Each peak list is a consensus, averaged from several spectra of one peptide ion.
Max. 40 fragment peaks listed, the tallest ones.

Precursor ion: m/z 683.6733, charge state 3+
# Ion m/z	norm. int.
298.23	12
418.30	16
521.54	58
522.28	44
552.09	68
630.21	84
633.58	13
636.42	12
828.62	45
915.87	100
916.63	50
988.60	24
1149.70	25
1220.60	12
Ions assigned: 522.28 -> b7-H2O 2+ | 828.62 -> y4 | 988.60 -> y5
Best hit: [+304.2054]-TNPADEEC[+57.0215]K[+304.2054]VYD, 0.60; or other, 0.40

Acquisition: Source species: Arabidopsis thaliana. Precursors were fragmented using CID. Fragment tolerance: 0.5 m/z.